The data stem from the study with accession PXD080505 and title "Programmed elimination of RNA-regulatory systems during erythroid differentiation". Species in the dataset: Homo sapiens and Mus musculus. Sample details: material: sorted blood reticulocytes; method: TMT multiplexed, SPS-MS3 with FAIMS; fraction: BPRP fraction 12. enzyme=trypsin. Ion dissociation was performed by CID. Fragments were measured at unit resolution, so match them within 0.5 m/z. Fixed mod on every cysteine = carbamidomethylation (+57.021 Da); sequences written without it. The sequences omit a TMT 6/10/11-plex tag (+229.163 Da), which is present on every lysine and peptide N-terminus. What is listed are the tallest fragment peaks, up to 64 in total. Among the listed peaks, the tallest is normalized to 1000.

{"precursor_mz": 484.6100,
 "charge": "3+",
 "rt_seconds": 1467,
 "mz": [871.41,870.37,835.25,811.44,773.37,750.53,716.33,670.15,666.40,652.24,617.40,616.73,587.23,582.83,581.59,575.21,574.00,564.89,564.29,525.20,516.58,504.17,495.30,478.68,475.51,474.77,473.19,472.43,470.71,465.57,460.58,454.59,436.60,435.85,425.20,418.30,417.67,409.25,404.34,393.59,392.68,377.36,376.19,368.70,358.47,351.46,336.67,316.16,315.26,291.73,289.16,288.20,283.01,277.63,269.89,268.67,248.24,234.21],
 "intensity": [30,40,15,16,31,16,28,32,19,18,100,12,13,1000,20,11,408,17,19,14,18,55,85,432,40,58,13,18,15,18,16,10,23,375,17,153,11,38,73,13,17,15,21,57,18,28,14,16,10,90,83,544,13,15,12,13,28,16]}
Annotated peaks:
* 288.20 = y2 +LR
* 504.17 = y4 +TD
* 617.40 = y5 +L
* 716.33 = y6 +V
* 773.37 = y7 +G
* 870.37 = y8 +P
* 435.85 = y8++
* 495.30 = b2 +QH
* 248.24 = b2++
* 291.73 = b3++ +S
* 368.70 = b5++ +PG
* 418.30 = b6++ +V
* 474.77 = b7++ +L
* 582.83 = b9++ +TD
* 409.25 = b6-H2O++
* 574.00 = b9-H2O++
* 478.68 = precursor-H2O+++
Leading candidate: QHSPGVLTDLR 0.99
Formula: C60[13C]4H107N18[15N]O19 | Theoretical neutral mass: 1450.8095 Da | Precursor mass error: -0.9 ppm | Intensity explained: 81% | Bonds covered: 7 of 10 | Order not fixed by the main ion series: Q1-H2, T8-D9, L10-R11